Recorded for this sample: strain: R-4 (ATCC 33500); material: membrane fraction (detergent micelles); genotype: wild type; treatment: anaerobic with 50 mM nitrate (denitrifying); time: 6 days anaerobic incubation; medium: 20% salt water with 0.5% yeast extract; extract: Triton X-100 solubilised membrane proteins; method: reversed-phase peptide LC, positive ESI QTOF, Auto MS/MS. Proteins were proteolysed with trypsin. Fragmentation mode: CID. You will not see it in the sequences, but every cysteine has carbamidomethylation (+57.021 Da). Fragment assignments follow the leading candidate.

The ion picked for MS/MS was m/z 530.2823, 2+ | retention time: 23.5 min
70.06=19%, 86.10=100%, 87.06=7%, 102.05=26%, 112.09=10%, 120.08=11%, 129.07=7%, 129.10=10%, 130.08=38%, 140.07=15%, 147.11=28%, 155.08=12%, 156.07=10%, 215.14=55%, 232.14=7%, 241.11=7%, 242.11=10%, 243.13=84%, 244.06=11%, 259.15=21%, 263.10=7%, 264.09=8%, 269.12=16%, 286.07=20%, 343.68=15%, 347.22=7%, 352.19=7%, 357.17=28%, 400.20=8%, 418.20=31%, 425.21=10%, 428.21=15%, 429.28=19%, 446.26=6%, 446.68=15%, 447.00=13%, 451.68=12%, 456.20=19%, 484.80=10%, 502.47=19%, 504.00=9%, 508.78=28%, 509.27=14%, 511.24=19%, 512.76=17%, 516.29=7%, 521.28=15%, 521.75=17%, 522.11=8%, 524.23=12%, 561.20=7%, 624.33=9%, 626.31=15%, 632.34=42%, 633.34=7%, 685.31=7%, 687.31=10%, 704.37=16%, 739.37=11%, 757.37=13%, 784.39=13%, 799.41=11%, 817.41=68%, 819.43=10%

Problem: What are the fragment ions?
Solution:
232.14,y2 +GR
418.20,y4 +AD
632.34,y6 +TL
352.19,y7^2 +A
817.41,y8 +N
243.13,b2 +IE
357.17,b3 +N
428.21,b4 +A
343.68,y7-17^2
799.41,y8-18
400.20,y8-18^2
511.24,b5-18
624.33,b6-18
215.14,a2
521.28,p-18^2
521.75,p-17^2
86.10,L/I immonium
87.06,N immonium
102.05,E immonium

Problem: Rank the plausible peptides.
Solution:
1) IENATLADGR (90%)

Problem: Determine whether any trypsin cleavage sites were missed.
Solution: It has none.

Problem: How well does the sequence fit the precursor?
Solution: Taking 530.2751 as the calculated m/z, the error equals +13.6 ppm.